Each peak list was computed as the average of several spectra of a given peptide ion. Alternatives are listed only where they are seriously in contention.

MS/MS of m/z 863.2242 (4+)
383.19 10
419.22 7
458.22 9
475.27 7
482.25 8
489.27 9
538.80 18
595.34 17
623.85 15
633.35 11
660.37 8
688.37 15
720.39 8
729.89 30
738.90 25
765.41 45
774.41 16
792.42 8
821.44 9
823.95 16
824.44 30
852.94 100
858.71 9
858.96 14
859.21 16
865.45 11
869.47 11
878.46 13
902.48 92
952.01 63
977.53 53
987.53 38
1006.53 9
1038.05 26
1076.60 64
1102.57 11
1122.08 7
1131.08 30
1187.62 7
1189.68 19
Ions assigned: 419.22 -> y5 | 489.27 -> b10^2 | 538.80 -> b11^2 | 595.34 -> b12^2 | 623.85 -> b13^2 | 633.35 -> y7 | 660.37 -> y13^2 | 688.37 -> b14^2 | 720.39 -> b7 | 729.89 -> b15-H2O^2 | 738.90 -> b15^2 | 765.41 -> b16-H2O^2 | 774.41 -> b16^2 | 792.42 -> y32^4 | 821.44 -> b8 | 823.95 -> b17^2 | 824.44 -> y16^2 | 852.94 -> y17^2 | 858.71 -> precursor-H2O^4 | 858.96 -> precursor-NH3^4 | 859.21 -> precursor-NH3^4+i | 869.47 -> y9 | 878.46 -> b9 | 902.48 -> y18^2 | 952.01 -> y19^2 | 977.53 -> b10 | 987.53 -> y20^2 | 1006.53 -> y10 | 1038.05 -> y21^2 | 1076.60 -> b11 | 1102.57 -> y22^2 | 1122.08 -> y23-H2O^2 | 1131.08 -> y23^2 | 1187.62 -> y24^2 | 1189.68 -> b12
Best hit: GILLDHATGVVIGETAVVGDNVSILHHVTLGGTGK (confidence 0.99)
Molecular formula: C152H253N43O48 | Monoisotopic mass: 3448.8678 Da | Intensity explained: 95% | Order not fixed by the main ion series: G1-L3, L4-A7, D20-V22, S23-L25, H27-V28, T29-L30, G31-K35

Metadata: Sample organism: Zea mays. Fragmentation | CID.